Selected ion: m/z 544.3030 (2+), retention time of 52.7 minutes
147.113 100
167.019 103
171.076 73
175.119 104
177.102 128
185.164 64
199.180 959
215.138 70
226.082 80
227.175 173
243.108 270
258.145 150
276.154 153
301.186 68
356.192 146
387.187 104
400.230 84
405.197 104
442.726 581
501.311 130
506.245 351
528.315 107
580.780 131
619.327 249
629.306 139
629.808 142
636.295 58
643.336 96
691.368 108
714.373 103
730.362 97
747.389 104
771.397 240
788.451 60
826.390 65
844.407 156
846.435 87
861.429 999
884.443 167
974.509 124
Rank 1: LINQLTEEK 0.99
Mods: none
Chemical formula: C47H82N12O17
Monoisotopic mass: 1086.5921 Da
Precursor error: -0.6 ppm
Bond coverage: 8 of 8
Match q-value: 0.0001
Precursor neutral mass: 1086.591 Da
Identified fragments:
- y1, 147.113
- a2, 199.180
- LT internal, 215.138
- b2, 227.175
- NQ internal, 243.108
- y2-H2O, 258.145
- y2, 276.154
- INQ internal, 356.192
- y3-H2O, 387.187
- y3, 405.197
- y4, 506.245
- y5, 619.327
- y6-NH3, 730.362
- y6, 747.389
- y7-NH3, 844.407
- y7, 861.429
- y8, 974.509

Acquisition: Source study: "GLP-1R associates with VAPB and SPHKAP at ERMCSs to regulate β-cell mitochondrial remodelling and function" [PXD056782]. The analysed material came from Rattus norvegicus. Recorded for this sample: material: beta cell line (insulinoma cells); extract: anti-FLAG co-immunoprecipitate, on-bead tryptic digest. The enzyme used for digestion was trypsin. Acquisition details: instrument Q Exactive, fragmentation HCD.